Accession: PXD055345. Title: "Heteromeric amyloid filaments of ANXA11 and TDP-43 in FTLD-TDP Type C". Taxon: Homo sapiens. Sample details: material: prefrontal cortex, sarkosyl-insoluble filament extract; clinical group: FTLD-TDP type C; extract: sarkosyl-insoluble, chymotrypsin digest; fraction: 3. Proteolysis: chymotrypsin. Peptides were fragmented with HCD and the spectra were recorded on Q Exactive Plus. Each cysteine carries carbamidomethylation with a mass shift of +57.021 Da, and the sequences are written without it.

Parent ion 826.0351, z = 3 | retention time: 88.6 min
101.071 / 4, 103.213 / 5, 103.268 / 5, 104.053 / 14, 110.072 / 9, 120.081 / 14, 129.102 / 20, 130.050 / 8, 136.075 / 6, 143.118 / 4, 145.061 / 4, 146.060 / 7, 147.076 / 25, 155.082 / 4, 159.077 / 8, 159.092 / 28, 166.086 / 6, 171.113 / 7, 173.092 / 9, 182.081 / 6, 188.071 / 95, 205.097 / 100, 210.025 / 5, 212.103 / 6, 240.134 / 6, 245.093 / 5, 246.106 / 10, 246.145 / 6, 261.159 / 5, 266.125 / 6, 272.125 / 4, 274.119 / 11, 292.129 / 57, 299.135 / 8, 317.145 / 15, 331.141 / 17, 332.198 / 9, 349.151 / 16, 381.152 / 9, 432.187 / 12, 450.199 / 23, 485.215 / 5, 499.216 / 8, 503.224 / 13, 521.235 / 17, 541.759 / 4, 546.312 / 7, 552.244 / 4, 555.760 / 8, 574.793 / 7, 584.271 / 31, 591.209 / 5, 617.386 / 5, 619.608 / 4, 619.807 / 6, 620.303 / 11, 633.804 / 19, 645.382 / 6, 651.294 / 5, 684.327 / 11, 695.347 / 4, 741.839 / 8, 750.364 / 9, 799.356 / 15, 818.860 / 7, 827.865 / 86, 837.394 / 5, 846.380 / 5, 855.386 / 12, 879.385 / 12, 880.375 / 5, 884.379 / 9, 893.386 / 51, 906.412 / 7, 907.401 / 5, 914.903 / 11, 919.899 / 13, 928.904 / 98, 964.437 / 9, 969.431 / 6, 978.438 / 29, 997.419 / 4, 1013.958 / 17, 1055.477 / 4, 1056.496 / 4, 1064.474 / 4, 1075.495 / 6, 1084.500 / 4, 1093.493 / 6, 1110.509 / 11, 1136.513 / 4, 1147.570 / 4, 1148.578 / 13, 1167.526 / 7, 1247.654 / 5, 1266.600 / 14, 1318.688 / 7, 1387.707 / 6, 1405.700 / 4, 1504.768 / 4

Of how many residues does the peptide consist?
Residues: 24.

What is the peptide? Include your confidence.
AGHDNRVSCLGVTDDGMAVATGSW (99%)

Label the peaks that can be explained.
101.071 a2; 104.053 imm(M); 110.072 imm(H); 143.118 internal LG-CO; 145.061 internal GS; 155.082 internal AT-H2O; 159.077 internal TG; 159.092 imm(W); 171.113 internal LG; 173.092 internal AT; 205.097 y1; 266.125 b3; 274.119 y2-H2O; 292.129 y2; 317.145 b6-H2O^2; 331.141 y3-H2O; 349.151 y3; 381.152 b4; 432.187 y4-H2O; 450.199 y4; 499.216 b9^2; 503.224 y5-H2O; 521.235 y5; 555.760 b10^2; 584.271 b11^2; 620.303 y6; 633.804 b12^2; 651.294 b6; 684.327 b13^2; 741.839 b14^2; 750.364 b7; 799.356 b15^2; 818.860 b16-H2O^2; 827.865 b16^2; 837.394 b8; 884.379 b17-H2O^2; 893.386 b17^2; 919.899 b18-H2O^2; 928.904 b18^2; 969.431 b19-H2O^2; 978.438 b19^2; 997.419 b9; 1013.958 b20^2; 1055.477 b21-H2O^2; 1064.474 b21^2; 1093.493 b10-NH3; 1110.509 b10; 1136.513 b23^2; 1167.526 b11; 1266.600 b12

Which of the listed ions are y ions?
y1, y2, y3, y4, y5 and y6.

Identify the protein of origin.
Guanine nucleotide-binding protein G(I)/G(S)/G(T) subunit beta-2 (GNB2, P62879), residues 309 to 332; the same sequence is also encoded elsewhere (other genes: 2).

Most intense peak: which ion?
The peak at m/z 205.097 is assigned to y1, which represents the last residue (W), charge 1+.

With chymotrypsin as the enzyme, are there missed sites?
The enzyme failed to cut after L10, giving a count of 1.